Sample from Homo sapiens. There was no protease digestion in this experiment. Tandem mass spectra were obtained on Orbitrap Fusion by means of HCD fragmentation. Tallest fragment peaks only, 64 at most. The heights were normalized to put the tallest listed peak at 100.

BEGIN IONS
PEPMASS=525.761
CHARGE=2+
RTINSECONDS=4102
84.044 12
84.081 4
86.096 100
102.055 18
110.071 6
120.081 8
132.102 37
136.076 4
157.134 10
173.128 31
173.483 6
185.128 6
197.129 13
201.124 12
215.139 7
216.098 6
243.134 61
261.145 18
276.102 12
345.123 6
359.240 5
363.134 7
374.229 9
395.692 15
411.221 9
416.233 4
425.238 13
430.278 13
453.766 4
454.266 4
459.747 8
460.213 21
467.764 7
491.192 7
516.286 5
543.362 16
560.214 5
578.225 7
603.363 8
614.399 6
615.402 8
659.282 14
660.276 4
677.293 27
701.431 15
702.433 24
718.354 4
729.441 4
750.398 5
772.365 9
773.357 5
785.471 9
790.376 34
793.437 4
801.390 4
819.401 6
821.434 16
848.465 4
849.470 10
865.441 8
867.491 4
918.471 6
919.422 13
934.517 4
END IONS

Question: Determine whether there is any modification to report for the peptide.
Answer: Yes, as follows: oxidation on M3.

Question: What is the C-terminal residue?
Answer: Leucine or isoleucine, symbol L/I.

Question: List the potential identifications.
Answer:
1) SQM[+15.9949]QSVIEL, probability 99%

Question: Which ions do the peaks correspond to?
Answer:
- E-18 immonium, 84.044
- L/I immonium, 86.096
- E immonium, 102.055
- y1, 132.102
- b2, 216.098
- y2-18, 243.134
- y2, 261.145
- int QM[+15.9949], 276.102
- b3-18, 345.123
- b3, 363.134
- y3, 374.229
- b4, 491.192
- b5-18, 560.214
- b5, 578.225
- b6-18, 659.282
- b6, 677.293
- b7-18, 772.365
- b7-17, 773.357
- b7, 790.376
- b8, 919.422
Probably co-isolated: SLM[+15.9949]SALAARL/2 at m/z 524.79, with b2 201.124, y3 359.240, y4 430.278, y5 543.362, y6 614.399, y7 701.431, y8 848.465